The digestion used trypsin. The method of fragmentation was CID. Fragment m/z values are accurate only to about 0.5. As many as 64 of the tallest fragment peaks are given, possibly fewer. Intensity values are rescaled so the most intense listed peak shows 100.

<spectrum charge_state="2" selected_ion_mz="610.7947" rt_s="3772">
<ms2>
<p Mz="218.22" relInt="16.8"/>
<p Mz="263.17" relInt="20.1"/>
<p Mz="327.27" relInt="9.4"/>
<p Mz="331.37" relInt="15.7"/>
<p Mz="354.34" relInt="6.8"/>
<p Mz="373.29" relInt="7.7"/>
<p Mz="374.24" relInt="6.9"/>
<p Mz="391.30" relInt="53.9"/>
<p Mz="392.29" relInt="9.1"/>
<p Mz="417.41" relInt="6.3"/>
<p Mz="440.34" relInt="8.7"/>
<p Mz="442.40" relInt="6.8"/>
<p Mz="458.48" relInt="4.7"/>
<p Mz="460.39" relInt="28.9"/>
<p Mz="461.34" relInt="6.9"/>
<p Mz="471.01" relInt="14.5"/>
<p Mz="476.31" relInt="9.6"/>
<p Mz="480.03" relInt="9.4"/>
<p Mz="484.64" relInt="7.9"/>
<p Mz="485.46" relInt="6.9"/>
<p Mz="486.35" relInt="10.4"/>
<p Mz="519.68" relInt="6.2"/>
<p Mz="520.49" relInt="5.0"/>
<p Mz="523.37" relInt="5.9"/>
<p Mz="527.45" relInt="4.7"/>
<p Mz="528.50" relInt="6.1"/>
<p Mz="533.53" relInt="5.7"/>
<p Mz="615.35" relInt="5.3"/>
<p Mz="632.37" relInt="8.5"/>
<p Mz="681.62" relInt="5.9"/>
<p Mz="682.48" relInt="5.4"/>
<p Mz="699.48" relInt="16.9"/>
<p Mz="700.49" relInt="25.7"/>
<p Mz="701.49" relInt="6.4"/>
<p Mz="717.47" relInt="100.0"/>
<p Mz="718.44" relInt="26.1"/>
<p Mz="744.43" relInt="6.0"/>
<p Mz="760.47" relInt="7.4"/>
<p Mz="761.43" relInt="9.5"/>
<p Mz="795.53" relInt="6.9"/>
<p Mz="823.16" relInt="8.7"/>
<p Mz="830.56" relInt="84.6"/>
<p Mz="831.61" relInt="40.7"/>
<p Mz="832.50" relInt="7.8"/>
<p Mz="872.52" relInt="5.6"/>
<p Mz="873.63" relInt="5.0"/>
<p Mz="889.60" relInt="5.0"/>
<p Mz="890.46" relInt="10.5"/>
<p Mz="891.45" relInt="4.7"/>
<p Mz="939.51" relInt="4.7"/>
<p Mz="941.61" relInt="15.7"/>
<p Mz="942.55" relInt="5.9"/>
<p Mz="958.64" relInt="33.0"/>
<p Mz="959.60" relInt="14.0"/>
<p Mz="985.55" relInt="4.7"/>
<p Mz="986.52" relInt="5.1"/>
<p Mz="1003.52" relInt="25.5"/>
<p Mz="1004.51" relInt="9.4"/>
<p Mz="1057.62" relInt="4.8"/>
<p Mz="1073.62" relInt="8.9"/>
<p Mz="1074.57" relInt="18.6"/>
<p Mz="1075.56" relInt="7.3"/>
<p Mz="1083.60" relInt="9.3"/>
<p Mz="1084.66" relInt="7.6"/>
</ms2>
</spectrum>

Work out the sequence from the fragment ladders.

Given a precursor m/z of 610.7947 and a charge of 2+, the neutral mass equals 1219.575 Da.

The y-ion series, read from the C-terminus, with a start of 19.018 (water plus a proton):
y2 218.22: +199.20 = possibly A + K/Q (order not shown)
y3 331.37: +113.15 = L/I
y4 460.39: +129.02 = E
y6 717.47: +257.08 = possibly A + W, or C(+57.02) + P, or E + K/Q, or R + T (order not shown)
y7 830.56: +113.09 = L/I
y8 958.64: +128.08 = K/Q
y9 1073.62: +114.98 = D
Intact peptide (MH+) less the final y ion: 146.96 = tentatively F, or M(+15.99)

b series, reading in from the N-terminus, initial value a proton (1.007):
b2 263.17: +262.16 = possibly D + F, or D + M(+15.99), or M + M, or V + Y (order not shown)
b3 391.30: +128.13 = K/Q
b5 632.37: +241.07 = possibly K/Q + L/I (order not shown)
b6 761.43: +129.06 = E
b7 890.46: +129.03 = E
b8 1003.52: +113.06 = L/I
b9 1074.57: +71.05 = A
How far from the last b ion to MH+ minus water? 128.00 = K/Q

Given the precursor mass, the b ion at 632.37 and the y ion at 717.47 break bonds that are 128.25 apart: K/Q

From these steps alone: [gap 146.96]D(K/Q)L(K/Q)EELA(K/Q). L stands for leucine or isoleucine, which have the same mass.

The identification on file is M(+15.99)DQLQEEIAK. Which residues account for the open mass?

146.96 Da is M(+15.99), whose residues add up to 147.035.
Its calculated mass is 1219.575 Da, and the precursor gives 1219.575.

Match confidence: near certain, 99%
Labelled peaks:
218.22: y2
331.37: y3
460.39: y4
717.47: y6
830.56: y7
958.64: y8
480.03: y8(2+)
1073.62: y9
263.17: b2
391.30: b3
632.37: b5
761.43: b6
890.46: b7
1003.52: b8
1074.57: b9
442.40: y4-18
699.48: y6-18
700.49: y6-17
941.61: y8-17
471.01: y8-18(2+)
373.29: b3-18
486.35: b4-18
615.35: b5-17
744.43: b6-17
872.52: b7-18
985.55: b8-18
986.52: b8-17
1057.62: b9-17
476.31: a4
392.29: b3 iso1
461.34: y4 iso1
701.49: y6-17 iso1
718.44: y6 iso1
831.61: y7 iso1
891.45: b7 iso1
942.55: y8-17 iso1
959.60: y8 iso1
1004.51: b8 iso1
1075.56: b9 iso1